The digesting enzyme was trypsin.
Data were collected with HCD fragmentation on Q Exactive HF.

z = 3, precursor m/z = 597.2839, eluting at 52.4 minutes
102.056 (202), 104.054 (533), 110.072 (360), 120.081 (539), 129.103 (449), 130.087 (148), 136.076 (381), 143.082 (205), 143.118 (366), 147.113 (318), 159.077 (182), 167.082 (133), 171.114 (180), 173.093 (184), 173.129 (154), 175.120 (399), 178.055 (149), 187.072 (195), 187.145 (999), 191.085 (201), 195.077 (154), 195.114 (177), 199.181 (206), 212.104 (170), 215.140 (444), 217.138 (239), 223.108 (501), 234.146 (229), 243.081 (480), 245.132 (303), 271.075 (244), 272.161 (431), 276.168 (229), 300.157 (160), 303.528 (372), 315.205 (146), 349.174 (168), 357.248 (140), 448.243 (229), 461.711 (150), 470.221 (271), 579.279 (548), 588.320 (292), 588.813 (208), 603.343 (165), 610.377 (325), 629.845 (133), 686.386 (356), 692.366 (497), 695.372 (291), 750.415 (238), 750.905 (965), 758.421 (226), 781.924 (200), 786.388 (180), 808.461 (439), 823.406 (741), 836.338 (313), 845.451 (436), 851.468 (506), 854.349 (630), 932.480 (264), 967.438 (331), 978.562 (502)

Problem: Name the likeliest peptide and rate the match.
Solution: SMDRYNSIMLMVDSK - very strong, 99%

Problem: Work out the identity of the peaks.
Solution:
y7: 823.406
b7: 854.349
y5: 579.279
M immonium: 104.054
y6: 692.366
y1-H2O: 129.103
Y immonium: 136.076
b8: 967.438
y1: 147.113
b7-H2O: 836.338
y4: 448.243
y2: 234.146
a2: 191.085
y13 2+: 786.388
y3: 349.174
y1-NH3: 130.087

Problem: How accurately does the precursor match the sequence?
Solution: We calculate m/z 597.2809, so the error is +5.0 ppm.

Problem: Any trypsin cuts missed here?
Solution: Yes; the enzyme missed 1, after R4.

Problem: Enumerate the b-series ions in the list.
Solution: b7 and b8.